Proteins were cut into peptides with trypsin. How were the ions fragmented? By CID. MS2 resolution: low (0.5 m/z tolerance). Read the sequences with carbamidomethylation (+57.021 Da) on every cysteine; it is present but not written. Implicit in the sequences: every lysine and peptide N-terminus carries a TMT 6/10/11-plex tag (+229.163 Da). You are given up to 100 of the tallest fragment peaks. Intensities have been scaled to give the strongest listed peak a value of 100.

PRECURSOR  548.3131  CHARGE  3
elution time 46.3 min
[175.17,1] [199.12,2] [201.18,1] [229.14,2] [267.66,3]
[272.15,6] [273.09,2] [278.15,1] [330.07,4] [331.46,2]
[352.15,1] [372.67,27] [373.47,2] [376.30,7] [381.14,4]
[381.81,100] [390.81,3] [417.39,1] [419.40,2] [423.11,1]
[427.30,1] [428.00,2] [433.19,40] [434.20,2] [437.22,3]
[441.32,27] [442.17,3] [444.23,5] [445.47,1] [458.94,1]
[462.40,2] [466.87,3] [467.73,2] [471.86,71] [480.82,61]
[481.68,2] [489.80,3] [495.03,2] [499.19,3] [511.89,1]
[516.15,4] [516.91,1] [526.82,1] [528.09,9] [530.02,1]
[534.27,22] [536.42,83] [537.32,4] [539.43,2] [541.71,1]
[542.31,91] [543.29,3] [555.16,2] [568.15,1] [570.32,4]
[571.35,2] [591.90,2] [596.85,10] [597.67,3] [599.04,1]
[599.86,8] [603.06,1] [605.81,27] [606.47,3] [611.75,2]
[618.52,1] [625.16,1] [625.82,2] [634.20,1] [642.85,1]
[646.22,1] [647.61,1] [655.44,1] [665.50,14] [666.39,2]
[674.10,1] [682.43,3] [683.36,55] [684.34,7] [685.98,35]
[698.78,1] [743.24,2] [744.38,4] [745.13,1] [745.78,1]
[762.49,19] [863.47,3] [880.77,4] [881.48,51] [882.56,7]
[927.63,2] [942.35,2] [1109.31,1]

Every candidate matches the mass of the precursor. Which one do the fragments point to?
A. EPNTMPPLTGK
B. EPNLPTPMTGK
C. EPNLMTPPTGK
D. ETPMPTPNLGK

It is B, EPNLPTPMTGK.

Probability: 0.99
Ion assignments: 376.30 y1 | 433.19 y2 | 534.27 y3 | 267.66 y3²⁺ | 665.50 y4 | 762.49 y5 | 381.81 y5²⁺ | 480.82 y7²⁺ | 570.32 b3 | 683.36 b4 | 390.81 b5²⁺ | 881.48 b6 | 441.32 b6²⁺ | 489.80 b7²⁺ | 605.81 b9²⁺ | 744.38 y5-H2O | 372.67 y5-H2O²⁺ | 471.86 y7-H2O²⁺ | 596.85 b9-H2O²⁺ | 434.20 y2 isotope | 571.35 b3 isotope | 666.39 y4 isotope | 684.34 b4 isotope | 882.56 b6 isotope